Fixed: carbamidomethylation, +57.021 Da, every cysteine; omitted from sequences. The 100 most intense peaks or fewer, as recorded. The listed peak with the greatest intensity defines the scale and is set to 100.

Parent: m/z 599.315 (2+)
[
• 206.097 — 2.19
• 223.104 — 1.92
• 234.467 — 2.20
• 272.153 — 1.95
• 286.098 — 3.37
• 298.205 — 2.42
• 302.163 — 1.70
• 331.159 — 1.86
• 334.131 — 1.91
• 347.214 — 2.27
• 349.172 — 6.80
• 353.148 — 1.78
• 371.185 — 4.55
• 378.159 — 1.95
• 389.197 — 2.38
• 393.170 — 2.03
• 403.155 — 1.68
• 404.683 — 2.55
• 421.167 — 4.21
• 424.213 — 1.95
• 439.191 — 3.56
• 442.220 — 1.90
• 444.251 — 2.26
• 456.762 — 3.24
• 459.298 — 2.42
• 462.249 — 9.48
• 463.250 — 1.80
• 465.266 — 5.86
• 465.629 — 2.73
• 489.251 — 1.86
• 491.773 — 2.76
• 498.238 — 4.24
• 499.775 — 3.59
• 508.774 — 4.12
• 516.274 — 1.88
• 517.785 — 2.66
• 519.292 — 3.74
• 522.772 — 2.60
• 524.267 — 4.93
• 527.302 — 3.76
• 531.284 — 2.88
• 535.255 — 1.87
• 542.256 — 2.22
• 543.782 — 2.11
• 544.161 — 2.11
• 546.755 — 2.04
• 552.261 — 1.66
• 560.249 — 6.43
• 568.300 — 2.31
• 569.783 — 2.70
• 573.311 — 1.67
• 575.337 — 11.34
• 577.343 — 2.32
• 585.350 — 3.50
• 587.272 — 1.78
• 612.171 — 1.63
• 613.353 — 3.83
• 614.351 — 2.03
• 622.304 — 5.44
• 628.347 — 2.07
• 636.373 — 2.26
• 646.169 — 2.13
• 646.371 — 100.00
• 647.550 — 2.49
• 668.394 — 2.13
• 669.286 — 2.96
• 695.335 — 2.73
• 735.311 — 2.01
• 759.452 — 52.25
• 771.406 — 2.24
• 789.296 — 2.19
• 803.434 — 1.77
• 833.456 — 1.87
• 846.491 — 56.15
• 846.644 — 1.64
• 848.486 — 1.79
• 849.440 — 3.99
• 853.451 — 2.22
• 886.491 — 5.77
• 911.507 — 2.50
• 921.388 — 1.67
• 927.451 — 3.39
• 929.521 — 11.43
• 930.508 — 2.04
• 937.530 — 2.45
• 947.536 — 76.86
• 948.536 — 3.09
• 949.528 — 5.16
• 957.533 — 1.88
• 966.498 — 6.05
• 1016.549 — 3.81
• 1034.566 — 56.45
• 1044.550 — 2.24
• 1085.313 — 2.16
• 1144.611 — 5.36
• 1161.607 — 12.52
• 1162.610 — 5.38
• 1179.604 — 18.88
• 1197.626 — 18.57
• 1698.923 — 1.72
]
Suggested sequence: YSTSIALIDSK
Posterior probability: 0.99
Mods: none; Molecular formula: C53H88N12O19; Share of listed intensity explained: 65%; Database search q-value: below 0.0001; Protein's organism: Periconia digitata; Measured neutral mass: 1196.615 Da; Residues whose order the peaks leave open: D9-K11
Peaks accounted for: a2 = 223.104; y3-H2O = 331.159; b3-H2O = 334.131; y3 = 349.172; b4-H2O = 421.167; y4-H2O = 444.251; y4 = 462.249; y4 isotope = 463.250; y9-H2O^2 = 465.266; y10-H2O^2 = 508.774; y10^2 = 517.785; a5 = 524.267; b5 = 552.261; y5 = 575.337; y6 = 646.371; y7 = 759.452; y8 = 846.491; y9-H2O = 929.521; y9-NH3 = 930.508; y9 = 947.536; y9 isotope = 948.536; y10-H2O = 1016.549; y10 = 1034.566; precursor = 1197.626

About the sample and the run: Sample organism: Periconia digitata. The sample: strain: Y3 (CNCM I-4278); material: mycelium. Digestion was done with trypsin. The instrument in this experiment was timsTOF Pro.